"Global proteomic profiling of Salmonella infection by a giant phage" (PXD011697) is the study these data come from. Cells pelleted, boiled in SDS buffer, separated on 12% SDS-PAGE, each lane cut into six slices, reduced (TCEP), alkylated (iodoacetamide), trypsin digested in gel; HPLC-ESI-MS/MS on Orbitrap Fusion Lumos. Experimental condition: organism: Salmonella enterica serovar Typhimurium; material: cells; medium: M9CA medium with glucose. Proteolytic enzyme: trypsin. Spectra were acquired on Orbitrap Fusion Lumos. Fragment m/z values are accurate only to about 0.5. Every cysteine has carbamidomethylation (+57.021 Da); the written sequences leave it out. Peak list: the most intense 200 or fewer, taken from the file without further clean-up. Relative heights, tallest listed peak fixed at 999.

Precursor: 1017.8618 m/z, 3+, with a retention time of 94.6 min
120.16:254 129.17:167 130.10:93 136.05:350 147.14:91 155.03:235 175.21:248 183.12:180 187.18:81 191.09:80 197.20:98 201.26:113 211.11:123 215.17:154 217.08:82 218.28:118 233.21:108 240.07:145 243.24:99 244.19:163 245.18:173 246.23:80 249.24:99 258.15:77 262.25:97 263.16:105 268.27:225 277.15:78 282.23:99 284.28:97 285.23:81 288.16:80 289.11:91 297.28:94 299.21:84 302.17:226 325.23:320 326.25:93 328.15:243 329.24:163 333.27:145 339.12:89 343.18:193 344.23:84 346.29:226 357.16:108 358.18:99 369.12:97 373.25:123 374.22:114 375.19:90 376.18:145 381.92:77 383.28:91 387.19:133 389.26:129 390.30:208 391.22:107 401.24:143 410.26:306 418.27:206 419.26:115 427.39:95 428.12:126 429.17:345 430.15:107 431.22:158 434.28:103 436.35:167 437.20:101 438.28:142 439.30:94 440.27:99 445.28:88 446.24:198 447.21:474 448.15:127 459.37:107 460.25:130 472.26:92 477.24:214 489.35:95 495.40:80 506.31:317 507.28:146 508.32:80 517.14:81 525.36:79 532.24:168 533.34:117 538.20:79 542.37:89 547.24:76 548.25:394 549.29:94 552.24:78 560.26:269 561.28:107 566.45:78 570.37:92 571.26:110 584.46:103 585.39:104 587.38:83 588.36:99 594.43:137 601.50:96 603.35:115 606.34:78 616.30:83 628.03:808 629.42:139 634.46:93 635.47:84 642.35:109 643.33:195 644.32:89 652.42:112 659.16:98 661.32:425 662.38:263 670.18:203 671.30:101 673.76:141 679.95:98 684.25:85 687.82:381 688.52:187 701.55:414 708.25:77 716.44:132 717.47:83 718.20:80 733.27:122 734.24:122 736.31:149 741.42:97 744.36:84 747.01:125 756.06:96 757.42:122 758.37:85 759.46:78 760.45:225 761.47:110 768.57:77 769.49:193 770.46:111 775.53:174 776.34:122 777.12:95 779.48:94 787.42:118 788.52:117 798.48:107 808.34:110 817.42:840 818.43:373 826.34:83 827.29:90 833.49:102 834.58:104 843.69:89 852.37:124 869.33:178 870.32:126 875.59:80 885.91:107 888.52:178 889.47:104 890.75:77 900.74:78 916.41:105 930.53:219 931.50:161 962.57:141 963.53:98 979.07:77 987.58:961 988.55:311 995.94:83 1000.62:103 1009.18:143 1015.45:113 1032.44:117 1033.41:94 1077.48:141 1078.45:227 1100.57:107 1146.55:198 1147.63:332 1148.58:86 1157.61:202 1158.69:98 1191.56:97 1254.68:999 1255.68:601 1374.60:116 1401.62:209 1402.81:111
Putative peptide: DKVYPIAQCNNAYIFPGIGLGVIASGASR
Certainty: 0.99
Could also be: none in contention
Modifications: only the fixed ones
Calculated monoisotopic mass: 3050.5648 Da
Marked peaks:
120.16: F immonium
136.05: Y immonium
325.23: b3-H2O
343.18: b3
477.24: y5
506.31: b4
507.28: b4 isotope
538.20: b9++
548.25: y6
549.29: y6 isotope
603.35: b5
628.03: y14++
661.32: y7
687.82: b12++
701.55: y15++
716.44: b6
760.45: y8
761.47: y8 isotope
787.42: b7
817.42: y9
818.43: y9 isotope
930.53: y10
931.50: y10 isotope
987.58: y11
988.55: y11 isotope
1100.57: y12
1146.55: b21++
1157.61: y13
1158.69: y13 isotope
1254.68: y14
1255.68: y14 isotope
1374.60: b12